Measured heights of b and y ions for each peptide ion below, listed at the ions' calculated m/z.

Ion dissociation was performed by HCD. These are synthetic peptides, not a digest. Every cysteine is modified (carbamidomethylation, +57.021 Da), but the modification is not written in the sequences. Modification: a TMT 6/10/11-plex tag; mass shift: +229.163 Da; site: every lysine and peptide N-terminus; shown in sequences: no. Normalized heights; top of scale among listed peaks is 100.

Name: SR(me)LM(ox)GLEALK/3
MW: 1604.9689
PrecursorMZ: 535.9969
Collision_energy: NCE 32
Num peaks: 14
244.163 12 b2++
245.184 6 y2++
374.223 8 b4++
376.276 98 y1
402.734 7 b5++
459.276 10 b6++
489.360 73 y2
523.797 45 b7++
559.315 27 b8++
560.397 100 y3
615.858 19 b9++
689.440 66 y4
802.524 7 y5
859.545 15 y6

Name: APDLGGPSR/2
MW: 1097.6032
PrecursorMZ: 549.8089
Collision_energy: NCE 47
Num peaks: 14
175.119 85 y1
262.151 3 y2
301.207 62 b1
359.204 12 y3
398.260 2 b2
416.225 8 y4
473.247 14 y5
513.287 77 b3
586.331 100 y6
626.371 7 b4
683.393 14 b5
701.358 5 y7
740.414 21 b6
798.410 21 y8

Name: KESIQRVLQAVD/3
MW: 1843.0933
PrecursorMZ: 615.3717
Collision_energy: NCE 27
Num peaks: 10
134.045 25 y1
233.113 62 y2
294.218 25 b1++
304.150 12 y3
358.739 88 b2++
402.255 38 b3++
458.797 25 b4++
706.953 25 b8++
770.982 62 b9++
806.501 100 b10++

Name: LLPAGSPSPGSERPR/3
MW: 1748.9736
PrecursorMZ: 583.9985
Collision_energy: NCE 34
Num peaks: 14
175.119 11 y1
214.640 33 y3++
272.172 22 y2
343.254 44 b1
399.714 89 y7++
456.338 100 b2
491.757 67 y9++
624.428 22 b4
647.829 78 y13++
681.450 44 b5
704.371 22 y14++
768.482 67 b6
798.422 67 y7
952.567 11 b8

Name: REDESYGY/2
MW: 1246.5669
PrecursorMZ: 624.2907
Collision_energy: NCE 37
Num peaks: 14
182.081 100 y1
239.103 79 y2
380.195 72 b4++
386.271 14 b1
402.166 9 y3
423.711 84 b5++
505.243 44 b6++
515.314 7 b2
533.754 58 b7++
630.341 53 b3
759.383 26 b4
846.415 40 b5
1009.479 14 b6
1066.500 16 b7

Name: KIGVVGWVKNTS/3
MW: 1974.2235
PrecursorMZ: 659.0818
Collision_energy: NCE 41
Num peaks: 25
106.050 1 y1
207.098 2 y2
294.218 34 b1++
350.760 17 b2++
379.270 100 b3++
428.805 56 b4++
478.339 28 b5++
506.850 49 b6++
587.428 30 b1
599.889 14 b7++
649.423 7 b8++
678.398 29 y4
700.512 7 b2
757.534 19 b3
777.467 16 y5
856.602 16 b4
955.670 7 b5
963.546 4 y6
1012.692 16 b6
1020.568 13 y7
1119.636 5 y8
1198.771 5 b7
1275.726 3 y10
1297.840 2 b8
1388.810 1 y11

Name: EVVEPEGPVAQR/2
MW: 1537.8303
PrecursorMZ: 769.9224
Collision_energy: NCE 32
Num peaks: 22
175.119 24 y1
303.178 4 y2
359.213 69 b1
374.215 6 y3
427.230 1 y8++
458.281 63 b2
557.350 52 b3
570.336 6 y5
627.357 73 y6
686.392 100 b4
756.400 3 y7
783.445 4 b5
853.453 95 y8
912.488 27 b6
969.509 23 b7
982.495 22 y9
1066.562 1 b8
1081.564 28 y10
1165.630 8 b9
1180.632 26 y11
1236.667 5 b10
1364.726 6 b11

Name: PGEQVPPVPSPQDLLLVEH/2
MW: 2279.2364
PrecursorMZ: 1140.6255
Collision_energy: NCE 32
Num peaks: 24
156.077 28 y1
285.119 19 y2
384.188 17 y3
384.244 1 b2
497.272 14 y4
513.287 8 b3
610.356 6 y5
641.346 27 b4
722.396 1 y13++
723.440 6 y6
740.414 100 b5
770.922 1 y14++
837.467 5 b6
838.467 3 y7
1033.588 66 b8
1063.578 4 y9
1217.673 10 b10
1247.663 8 y11
1443.784 1 y13
1540.837 13 y14
1557.811 2 b13
1670.895 1 b14
1783.979 2 b15
1897.063 1 b16

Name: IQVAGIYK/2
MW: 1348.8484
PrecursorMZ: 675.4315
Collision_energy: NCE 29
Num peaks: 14
343.254 84 b1
376.276 37 y1
471.313 66 b2
539.339 52 y2
570.381 56 b3
641.418 50 b4
652.423 14 y3
698.440 12 b5
709.445 72 y4
780.482 100 y5
811.524 42 b6
879.550 51 y6
974.587 28 b7
1007.609 97 y7

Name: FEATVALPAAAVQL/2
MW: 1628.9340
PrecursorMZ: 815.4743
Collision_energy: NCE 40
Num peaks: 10
132.102 5 y1
260.160 5 y2
377.239 6 b1
506.281 11 b2
577.318 13 b3
678.366 38 b4
777.434 43 b5
848.472 100 b6
961.556 42 b7
1129.646 2 b9